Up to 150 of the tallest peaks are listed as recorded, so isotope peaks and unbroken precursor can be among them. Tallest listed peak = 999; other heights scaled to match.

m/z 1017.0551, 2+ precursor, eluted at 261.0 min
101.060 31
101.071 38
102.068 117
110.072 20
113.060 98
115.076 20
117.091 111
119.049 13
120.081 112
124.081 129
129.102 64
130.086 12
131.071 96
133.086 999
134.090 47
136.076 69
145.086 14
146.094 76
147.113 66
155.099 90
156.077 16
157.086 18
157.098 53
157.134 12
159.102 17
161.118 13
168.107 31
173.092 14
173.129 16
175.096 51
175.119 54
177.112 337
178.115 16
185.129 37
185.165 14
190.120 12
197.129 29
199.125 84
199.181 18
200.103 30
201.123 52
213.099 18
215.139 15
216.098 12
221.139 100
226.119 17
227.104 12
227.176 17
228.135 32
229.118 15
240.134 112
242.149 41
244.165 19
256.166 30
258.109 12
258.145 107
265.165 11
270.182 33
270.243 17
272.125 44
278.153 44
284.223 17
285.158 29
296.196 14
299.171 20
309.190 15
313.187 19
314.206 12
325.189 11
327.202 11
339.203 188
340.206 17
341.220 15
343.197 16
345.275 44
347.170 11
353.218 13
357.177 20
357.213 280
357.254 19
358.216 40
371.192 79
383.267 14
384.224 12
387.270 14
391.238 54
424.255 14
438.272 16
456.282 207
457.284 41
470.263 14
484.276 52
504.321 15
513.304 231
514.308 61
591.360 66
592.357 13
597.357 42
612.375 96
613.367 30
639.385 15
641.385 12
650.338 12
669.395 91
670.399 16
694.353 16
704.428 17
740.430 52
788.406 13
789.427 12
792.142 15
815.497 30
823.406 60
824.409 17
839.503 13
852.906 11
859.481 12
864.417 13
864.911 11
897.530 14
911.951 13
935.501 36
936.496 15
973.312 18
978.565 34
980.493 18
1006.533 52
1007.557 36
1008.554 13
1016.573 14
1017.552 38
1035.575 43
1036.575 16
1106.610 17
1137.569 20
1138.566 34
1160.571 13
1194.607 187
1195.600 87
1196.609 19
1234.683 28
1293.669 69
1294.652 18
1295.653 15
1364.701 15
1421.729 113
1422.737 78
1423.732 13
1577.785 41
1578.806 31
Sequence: [+43.0058]-ITVVGVGAVGMAC[+57.0215]AISILMK
How sure: 0.99
Also possible: none close
PTMs: carbamylation on the N-terminus and carbamidomethylation on C13; Elemental formula: C88H157N23O25S3; Precursor error: +3.6 ppm; Explained intensity: 38%; Backbone bonds with an ion: 18 of 19; Protein match: L-lactate dehydrogenase A chain (LDHA, P00338); Organism: Homo sapiens; Order not shown by the fragments: C13-A14
Matched peaks: 357.213 b3 | 513.304 b5 | 456.282 b4 | 339.203 b3-H2O | 1194.607 y11 | 1421.729 y14 | 240.134 b2-H2O | 258.145 b2 | 612.375 b6 | 669.395 b7 | 1195.600 y11 13C | 1422.737 y14 13C | 1293.669 y12 | 591.360 y5 | 147.113 y1 | 129.102 a1 | 514.308 b5 13C | 391.238 y3 | 157.098 b1 | 1006.533 y9 | 740.430 b8 | 278.153 y2 | 457.284 b4 13C | 358.216 ILM internal | 935.501 y8 | 228.135 VGA internal | 256.166 VVG internal | 285.158 GVGA internal | 1137.569 y10 | 313.187 VGVG internal | 1196.609 y11 13C2 | 340.206 b3-H2O 13C | 704.428 y6 | 438.272 b4-H2O | 670.399 b7 13C | 504.321 y4 | 936.496 y8 13C | 1364.701 y13 | 296.196 ISI-H2O internal | 1423.732 y14 13C2 | 839.503 b9 | 130.086 y1-NH3 | 314.206 ISI internal | 327.202 VGAV internal

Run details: The sample was prepared from Homo sapiens. Recorded for this sample: material: cell line; strain: SNU119. Proteins were subjected to digestion with trypsin. Fragmented by HCD.